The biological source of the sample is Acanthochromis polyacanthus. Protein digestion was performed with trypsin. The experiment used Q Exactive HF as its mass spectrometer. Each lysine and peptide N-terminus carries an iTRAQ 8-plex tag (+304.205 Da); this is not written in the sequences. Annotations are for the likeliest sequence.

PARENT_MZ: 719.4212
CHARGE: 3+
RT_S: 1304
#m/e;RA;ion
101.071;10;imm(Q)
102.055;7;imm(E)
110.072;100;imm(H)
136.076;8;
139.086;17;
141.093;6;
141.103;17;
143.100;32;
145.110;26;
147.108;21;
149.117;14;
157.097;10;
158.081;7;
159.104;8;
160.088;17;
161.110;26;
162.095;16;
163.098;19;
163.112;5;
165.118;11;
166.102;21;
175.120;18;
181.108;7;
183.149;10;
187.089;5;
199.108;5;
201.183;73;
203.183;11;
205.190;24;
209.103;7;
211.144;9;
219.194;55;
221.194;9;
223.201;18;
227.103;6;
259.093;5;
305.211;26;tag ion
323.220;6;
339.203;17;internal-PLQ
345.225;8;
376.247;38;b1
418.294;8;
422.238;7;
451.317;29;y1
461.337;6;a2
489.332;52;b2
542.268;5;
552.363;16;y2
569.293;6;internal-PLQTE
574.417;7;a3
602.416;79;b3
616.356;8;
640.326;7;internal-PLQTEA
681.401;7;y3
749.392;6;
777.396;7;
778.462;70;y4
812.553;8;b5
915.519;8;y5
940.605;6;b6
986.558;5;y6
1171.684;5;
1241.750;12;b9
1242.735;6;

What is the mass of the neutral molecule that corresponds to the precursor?
2155.242 Da, the result of (m/z minus 1.00728) times 3.

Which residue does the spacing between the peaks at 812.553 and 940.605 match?
The match is glutamine (Q): gap 128.052, residue mass 128.059.

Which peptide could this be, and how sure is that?
ALIPLQTEAHPETK
How sure: almost certain, 99%